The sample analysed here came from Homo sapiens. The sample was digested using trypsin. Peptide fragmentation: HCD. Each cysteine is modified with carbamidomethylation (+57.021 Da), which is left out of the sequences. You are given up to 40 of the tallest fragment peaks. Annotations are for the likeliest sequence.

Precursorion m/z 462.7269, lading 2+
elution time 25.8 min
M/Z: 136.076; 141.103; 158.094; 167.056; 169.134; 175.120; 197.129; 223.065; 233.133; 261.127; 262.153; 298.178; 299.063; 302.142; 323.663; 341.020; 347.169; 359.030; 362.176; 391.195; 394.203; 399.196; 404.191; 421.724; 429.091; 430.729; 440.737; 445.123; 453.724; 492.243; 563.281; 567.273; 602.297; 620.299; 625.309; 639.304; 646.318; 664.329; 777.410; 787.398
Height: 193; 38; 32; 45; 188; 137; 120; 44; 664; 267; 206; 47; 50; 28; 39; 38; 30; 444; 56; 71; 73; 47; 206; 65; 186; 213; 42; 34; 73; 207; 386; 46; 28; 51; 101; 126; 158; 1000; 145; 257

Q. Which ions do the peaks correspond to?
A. y1-NH3 (158.094); y1 (175.120); b2-CH4SO (197.129); a2 (233.133); b2 (261.127); y2 (262.153); b3-CH4SO (298.178); y6-H2O^2+ (323.663); b3 (362.176); y3 (391.195); prec-CH4SO^2+ (430.729); prec-H2O^2+ (453.724); y4 (492.243); y5 (563.281); y6-H2O (646.318); y6 (664.329); y7 (777.410)

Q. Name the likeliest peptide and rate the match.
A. M(+15.99)LTATESR
Certainty: near certain